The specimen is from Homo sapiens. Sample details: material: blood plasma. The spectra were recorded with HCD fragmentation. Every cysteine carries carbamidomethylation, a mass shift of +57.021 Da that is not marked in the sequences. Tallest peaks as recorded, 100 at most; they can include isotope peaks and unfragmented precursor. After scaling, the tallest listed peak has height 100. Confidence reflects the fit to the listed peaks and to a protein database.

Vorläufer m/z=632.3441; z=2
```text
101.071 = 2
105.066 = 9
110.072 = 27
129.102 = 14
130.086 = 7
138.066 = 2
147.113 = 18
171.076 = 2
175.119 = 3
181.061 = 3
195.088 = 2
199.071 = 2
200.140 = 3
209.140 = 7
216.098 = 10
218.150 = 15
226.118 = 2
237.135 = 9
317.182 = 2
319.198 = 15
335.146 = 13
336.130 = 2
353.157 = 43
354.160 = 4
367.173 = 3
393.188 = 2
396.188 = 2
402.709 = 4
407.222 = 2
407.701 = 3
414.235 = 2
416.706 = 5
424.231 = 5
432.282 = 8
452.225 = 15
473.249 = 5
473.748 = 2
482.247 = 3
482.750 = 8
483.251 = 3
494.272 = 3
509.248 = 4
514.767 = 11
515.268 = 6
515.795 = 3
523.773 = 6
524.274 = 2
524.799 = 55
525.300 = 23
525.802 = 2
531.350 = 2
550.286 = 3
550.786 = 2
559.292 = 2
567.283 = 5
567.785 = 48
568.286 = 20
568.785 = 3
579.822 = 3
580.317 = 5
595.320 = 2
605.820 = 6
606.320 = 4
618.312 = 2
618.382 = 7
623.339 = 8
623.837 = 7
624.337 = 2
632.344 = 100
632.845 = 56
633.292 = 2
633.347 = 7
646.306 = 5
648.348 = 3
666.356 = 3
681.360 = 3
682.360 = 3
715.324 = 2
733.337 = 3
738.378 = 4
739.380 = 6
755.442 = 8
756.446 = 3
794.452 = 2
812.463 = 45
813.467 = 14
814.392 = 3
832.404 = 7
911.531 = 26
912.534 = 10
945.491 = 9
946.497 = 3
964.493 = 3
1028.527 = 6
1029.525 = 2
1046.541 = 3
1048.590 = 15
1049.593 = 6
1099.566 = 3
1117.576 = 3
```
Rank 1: SQHVGHSVLTAK
Match probability: 99%
Alternatives: -
Mods: none
Elemental formula: C54H90N18O17
Calculated monoisotopic mass: 1262.6731 Da
Error: +0.4 ppm
Protein match: Apolipoprotein B-100 (APOB, P04114)
Measured neutral mass: 1262.674 Da
Fragment annotation: 101.071 is immonium Q | 110.072 is immonium H | 129.102 is y(1)-H2O+ | 130.086 is y(1)-NH3+ | 147.113 is y(1)+ | 195.088 is int. GH | 199.071 is b(2)-NH3+ | 200.140 is y(2)-H2O+ | 209.140 is int. HV-CO | 216.098 is b(2)+ | 218.150 is y(2)+ | 237.135 is int. HV | 319.198 is y(3)+ | 335.146 is b(3)-H2O+ | 336.130 is b(3)-NH3+ | 353.157 is b(3)+ | 354.160 is b(3)+ isotope | 367.173 is b(7)++ | 407.701 is b(8)-H2O++ | 416.706 is b(8)++ | 424.231 is a(4)+ | 432.282 is y(4)+ | 452.225 is b(4)+ | 473.249 is b(9)++ | 473.748 is b(9)++ isotope | 509.248 is b(5)+ | 514.767 is b(10)-H2O++ | 515.268 is b(10)-H2O++ isotope | 515.795 is y(10)-H2O++ | 523.773 is b(10)++ | 524.274 is b(10)++ isotope | 524.799 is y(10)++ | 525.300 is y(10)++ isotope | 525.802 is y(10)++ 2nd isotope | 531.350 is y(5)+ | 550.286 is b(11)-H2O++ | 550.786 is b(11)-H2O++ isotope | 559.292 is b(11)++ | 579.822 is y(11)-H2O++ | 580.317 is y(11)-NH3++ | 618.312 is a(6)+ | 618.382 is y(6)+ | 623.339 is prec-H2O++ | 623.837 is prec-H2O++ isotope | 624.337 is prec-H2O++ 2nd isotope | 632.344 is prec++ | 632.845 is prec++ isotope | 633.347 is prec++ 2nd isotope | 646.306 is b(6)+ | 715.324 is b(7)-H2O+ | 733.337 is b(7)+ | 755.442 is y(7)+ | 756.446 is y(7)+ isotope | 794.452 is y(8)-H2O+ | 812.463 is y(8)+ | 813.467 is y(8)+ isotope | 814.392 is b(8)-H2O+ | 832.404 is b(8)+ | 911.531 is y(9)+ | 912.534 is y(9)+ isotope | 945.491 is b(9)+ | 946.497 is b(9)+ isotope | 1028.527 is b(10)-H2O+ | 1029.525 is b(10)-H2O+ isotope | 1046.541 is b(10)+ | 1048.590 is y(10)+ | 1049.593 is y(10)+ isotope | 1099.566 is b(11)-H2O+ | 1117.576 is b(11)+